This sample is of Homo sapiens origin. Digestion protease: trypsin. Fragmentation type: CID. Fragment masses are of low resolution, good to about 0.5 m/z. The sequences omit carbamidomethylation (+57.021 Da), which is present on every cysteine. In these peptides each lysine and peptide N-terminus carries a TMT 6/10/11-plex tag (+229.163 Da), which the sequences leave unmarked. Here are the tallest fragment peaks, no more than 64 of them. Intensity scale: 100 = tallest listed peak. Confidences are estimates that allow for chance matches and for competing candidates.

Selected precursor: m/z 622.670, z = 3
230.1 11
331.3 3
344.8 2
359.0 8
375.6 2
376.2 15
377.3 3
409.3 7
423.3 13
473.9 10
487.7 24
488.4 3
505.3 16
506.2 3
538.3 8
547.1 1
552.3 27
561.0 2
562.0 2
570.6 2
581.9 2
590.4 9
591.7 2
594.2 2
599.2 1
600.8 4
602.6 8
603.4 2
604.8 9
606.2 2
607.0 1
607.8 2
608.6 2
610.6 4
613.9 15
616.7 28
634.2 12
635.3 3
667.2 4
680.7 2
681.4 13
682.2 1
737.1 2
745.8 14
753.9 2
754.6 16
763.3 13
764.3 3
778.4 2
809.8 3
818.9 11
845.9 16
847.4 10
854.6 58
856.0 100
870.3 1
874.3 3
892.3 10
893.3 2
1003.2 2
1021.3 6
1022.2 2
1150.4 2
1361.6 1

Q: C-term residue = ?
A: Lysine, symbol K.

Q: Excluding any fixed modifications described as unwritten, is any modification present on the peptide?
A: None.

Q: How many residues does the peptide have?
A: Length: 9 residues.

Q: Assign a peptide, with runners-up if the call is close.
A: EKEEEEEEK
Certainty: 0.99

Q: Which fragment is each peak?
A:
a1	331.3
y1	376.2
y1 M+1	377.3
b3(2+)	423.3
b4(2+)	487.7
y2	505.3
y2 M+1	506.2
b5(2+)	552.3
y3	634.2
y3 M+1	635.3
b7(2+)	681.4
y8(2+)	754.6
y4	763.3
y4 M+1	764.3
y5-H2O	874.3
y5	892.3
y5 M+1	893.3
y6	1021.3
y6 M+1	1022.2
b7	1361.6

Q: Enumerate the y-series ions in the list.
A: y1, y2, y3, y4, y5, y6 and y8.